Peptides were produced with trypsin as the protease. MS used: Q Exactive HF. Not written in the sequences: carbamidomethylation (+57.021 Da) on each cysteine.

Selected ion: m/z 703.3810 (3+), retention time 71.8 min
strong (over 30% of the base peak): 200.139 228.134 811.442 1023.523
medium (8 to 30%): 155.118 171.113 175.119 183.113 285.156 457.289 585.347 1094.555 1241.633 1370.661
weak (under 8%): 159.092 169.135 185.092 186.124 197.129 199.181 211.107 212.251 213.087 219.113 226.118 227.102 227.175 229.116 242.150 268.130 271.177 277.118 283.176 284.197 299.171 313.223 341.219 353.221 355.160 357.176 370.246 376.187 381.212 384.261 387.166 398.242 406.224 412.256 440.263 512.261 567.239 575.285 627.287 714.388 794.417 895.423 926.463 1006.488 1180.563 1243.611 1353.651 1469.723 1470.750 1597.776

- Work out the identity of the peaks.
  171.113 [internal IG], 175.119 [y1], 185.092 [internal PD-CO], 186.124 [internal GK], 199.181 [internal LI-CO], 200.139 [a2], 211.107 [b2-NH3], 213.087 [internal PD], 226.118 [internal QP], 227.102 [internal EP], 227.175 [internal LI], 228.134 [b2], 242.150 [internal IGA], 268.130 [b3-NH3], 277.118 [internal EF], 283.176 [internal PGK], 284.197 [internal IGL], 285.156 [b3], 341.219 [internal GLIG], 357.176 [internal GAVE], 370.246 [a4], 376.187 [internal VEF], 381.212 [b4-NH3], 398.242 [b4], 440.263 [y4-NH3], 457.289 [y4], 585.347 [y5], 1094.555 [y10], 1241.633 [y11], 1353.651 [y12-NH3], 1370.661 [y12], 1469.723 [y13], 1597.776 [y15]

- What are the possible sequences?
  NIGLIGAVEFEPDPAQPGKR, 0.90

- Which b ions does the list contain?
  b2, b3 and b4.

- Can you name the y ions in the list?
  y1, y4, y5, y10, y11, y12, y13 and y15.

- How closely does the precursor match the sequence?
  The error is +7.1 ppm relative to the theoretical m/z of 703.3760.